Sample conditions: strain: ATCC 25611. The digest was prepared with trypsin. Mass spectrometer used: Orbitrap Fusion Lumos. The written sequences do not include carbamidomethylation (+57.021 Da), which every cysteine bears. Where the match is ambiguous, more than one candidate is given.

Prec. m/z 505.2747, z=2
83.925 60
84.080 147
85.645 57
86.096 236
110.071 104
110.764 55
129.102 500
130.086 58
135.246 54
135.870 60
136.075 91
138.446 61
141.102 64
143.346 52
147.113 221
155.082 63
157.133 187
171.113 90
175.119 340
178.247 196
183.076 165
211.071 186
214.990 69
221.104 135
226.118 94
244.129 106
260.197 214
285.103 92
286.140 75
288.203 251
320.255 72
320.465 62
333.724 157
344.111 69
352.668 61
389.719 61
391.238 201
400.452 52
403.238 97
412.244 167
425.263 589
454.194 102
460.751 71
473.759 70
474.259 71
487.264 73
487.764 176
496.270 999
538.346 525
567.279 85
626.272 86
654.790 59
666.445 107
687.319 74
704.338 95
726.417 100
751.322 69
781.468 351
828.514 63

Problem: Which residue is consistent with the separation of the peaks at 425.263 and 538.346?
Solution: A difference of 113.083 is observed; it matches leucine or isoleucine (L/I), residue mass 113.084.

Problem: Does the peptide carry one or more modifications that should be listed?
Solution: Yes, it bears acetylation on the N-terminus.

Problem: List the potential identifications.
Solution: [+42.0106]-ADDKLHIR
Posterior probability: 99%

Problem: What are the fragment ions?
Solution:
84.080 → immonium K-NH3
86.096 → immonium L/I
110.071 → immonium H
175.119 → y1
211.071 → b2-H2O
244.129 → int. DK
288.203 → y2
333.724 → y5^2
344.111 → b3
352.668 → b6-H2O^2
391.238 → y6^2
425.263 → y3
454.194 → b4-H2O
496.270 → precursor-H2O^2
538.346 → y4
567.279 → b5-H2O
666.445 → y5
704.338 → b6-H2O
781.468 → y6

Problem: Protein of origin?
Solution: Cell division protein ZapA (CTM62_08660, A0A2D3L890), residues 2 to 9; the same sequence is also encoded elsewhere (other genes: 1).

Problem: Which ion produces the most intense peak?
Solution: The annotation at m/z 496.270 is precursor-H2O^2, which stands for the whole peptide after loss of water.